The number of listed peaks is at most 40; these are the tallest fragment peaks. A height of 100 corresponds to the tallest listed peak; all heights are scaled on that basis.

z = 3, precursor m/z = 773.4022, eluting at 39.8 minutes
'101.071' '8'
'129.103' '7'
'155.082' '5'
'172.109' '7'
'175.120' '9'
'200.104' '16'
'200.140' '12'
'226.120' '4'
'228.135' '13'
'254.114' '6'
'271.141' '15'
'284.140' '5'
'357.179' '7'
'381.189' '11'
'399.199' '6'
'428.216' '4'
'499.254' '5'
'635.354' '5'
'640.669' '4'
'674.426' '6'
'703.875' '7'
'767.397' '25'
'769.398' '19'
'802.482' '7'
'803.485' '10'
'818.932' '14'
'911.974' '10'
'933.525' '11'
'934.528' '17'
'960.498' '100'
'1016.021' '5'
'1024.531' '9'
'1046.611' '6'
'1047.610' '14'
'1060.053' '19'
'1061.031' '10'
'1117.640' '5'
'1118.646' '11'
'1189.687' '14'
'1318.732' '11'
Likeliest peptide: QAAQPWVMSVAGSFDREAVLR (confidence 0.90)
PTMs: none
Elemental formula: C102H160N30O30S
Theoretical neutral mass: 2317.1637 Da
Mass error: +9.1 ppm
Intensity explained: 62%
Species: Nitratidesulfovibrio vulgaris
Measured neutral mass: 2317.185 Da
Matched peaks: a1 = 101.071, a2 = 172.109, y1 = 175.120, b2 = 200.104, internal QP = 226.120, b3-NH3 = 254.114, b3 = 271.141, internal PW = 284.140, b4-H2O = 381.189, b4 = 399.199, y13 2+ = 703.875, parent-H2O 3+ = 767.397, y14 2+ = 769.398, y15 2+ = 818.932, y16 2+ = 911.974, y17 2+ = 960.498, y18-NH3 2+ = 1016.021, y18 2+ = 1024.531, y19 2+ = 1060.053
Likely also present: NLEAALMQSSILVR [z=2] - b2 = 228.135, b3 = 357.179, b4 = 428.216, b5 = 499.254, y6 = 674.426, y7 = 802.482, y8 = 933.525, y9 = 1046.611, y10 = 1117.640

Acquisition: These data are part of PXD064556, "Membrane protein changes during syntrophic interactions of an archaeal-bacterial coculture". Species in the dataset: Nitratidesulfovibrio vulgaris str. Hildenborough and Methanococcus maripaludis S2. Recorded for this sample: material: whole cells; medium: CCMA medium, anaerobic, 37 °C; time: stationary phase. The digestion used trypsin. Data were collected with HCD fragmentation on Orbitrap Exploris 480.